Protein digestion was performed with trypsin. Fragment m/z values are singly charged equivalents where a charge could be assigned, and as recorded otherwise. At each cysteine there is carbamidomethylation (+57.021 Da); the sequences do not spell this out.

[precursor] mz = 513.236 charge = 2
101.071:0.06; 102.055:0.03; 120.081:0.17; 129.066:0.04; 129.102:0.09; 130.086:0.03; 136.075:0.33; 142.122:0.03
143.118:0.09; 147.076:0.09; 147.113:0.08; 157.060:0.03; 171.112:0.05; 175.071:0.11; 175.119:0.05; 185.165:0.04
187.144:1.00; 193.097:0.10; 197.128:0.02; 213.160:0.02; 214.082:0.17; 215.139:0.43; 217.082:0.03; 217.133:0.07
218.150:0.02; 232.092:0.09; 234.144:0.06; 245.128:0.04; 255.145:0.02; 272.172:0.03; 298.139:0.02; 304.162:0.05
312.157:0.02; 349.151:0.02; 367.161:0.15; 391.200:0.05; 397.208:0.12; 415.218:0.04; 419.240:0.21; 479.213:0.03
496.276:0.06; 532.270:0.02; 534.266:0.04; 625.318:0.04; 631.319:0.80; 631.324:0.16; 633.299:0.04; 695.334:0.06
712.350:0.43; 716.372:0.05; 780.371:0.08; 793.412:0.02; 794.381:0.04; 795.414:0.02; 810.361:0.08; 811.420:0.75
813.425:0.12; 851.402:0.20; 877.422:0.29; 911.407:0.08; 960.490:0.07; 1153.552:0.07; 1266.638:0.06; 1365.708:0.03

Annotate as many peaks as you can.
175.119 -> y1 +R, 272.172 -> y2 +P, 419.240 -> y3 +F, 534.266 -> y4 +D, 631.319 -> y5 +P, 794.381 -> y6 +Y, 851.402 -> y7 +G, 175.071 -> b2 +SS, 232.092 -> b3 +G, 255.145 -> y2-17, 157.060 -> b2-18, 214.082 -> b3-18, 147.076 -> a2, 120.081 -> imm. F, 136.075 -> imm. Y

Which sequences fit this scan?
SSGYPDFPR, probability 99%

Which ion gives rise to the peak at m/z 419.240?
At m/z 419.240 the ion is y3, which denotes the last 3 residues (FPR), charge 1+.